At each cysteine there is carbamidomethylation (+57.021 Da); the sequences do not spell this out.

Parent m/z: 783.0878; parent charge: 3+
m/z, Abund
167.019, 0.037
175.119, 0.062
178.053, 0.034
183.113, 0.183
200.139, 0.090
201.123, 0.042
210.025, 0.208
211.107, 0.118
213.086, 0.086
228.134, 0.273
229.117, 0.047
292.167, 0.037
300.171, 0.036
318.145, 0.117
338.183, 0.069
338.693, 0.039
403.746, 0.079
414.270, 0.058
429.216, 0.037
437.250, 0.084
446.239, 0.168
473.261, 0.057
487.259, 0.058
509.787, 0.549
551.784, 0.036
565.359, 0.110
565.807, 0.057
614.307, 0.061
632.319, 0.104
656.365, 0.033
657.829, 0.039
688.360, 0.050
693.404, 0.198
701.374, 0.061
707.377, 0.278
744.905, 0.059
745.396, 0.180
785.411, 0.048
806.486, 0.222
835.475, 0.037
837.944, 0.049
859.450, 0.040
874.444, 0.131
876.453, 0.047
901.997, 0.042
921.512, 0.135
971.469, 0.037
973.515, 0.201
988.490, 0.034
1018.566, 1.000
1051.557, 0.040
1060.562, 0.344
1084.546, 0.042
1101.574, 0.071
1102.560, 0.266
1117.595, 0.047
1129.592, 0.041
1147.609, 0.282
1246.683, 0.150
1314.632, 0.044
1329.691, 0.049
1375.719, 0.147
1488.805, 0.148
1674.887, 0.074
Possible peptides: {"NPK[Acetyl]YKWLEVEPDIQKVYR": "90%", "[Acetyl]-NPKYKWLEVEPDIQKVYR": "10%"}
Same sequence; the site is what is uncertain.
PTMs: acetylation on K3
Formula: C110H167N27O30
Matched intensity: 56%
Bond coverage: 13 of 17
Order taken from the database: N1-Y4, Q14-K15
Peaks accounted for, assuming the first: 175.119 [y1] | 201.123 [int. EV-CO] | 211.107 [int. EV-H2O] | 213.086 [int. PD] | 229.117 [int. EV] | 292.167 [int. YK] | 300.171 [int. WL] | 338.183 [y2] | 338.693 [y5-NH3++] | 403.746 [y6++] | 429.216 [int. WLE] | 437.250 [y3] | 509.787 [y8++] | 688.360 [y11++] | 693.404 [y5] | 744.905 [y12++] | 745.396 [int. PK[Acetyl]YKW] | 806.486 [y6] | 837.944 [y13++] | 859.450 [b6] | 901.997 [y14++] | 921.512 [y7] | 1018.566 [y8] | 1084.546 [b8-NH3] | 1101.574 [b8] | 1129.592 [y9-H2O] | 1147.609 [y9] | 1246.683 [y10] | 1329.691 [b10] | 1375.719 [y11] | 1488.805 [y12] | 1674.887 [y13]

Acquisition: Species in the dataset: Leishmania tarentolae and Trypanosoma cruzi cruzi. Acquisition was done on Q Exactive.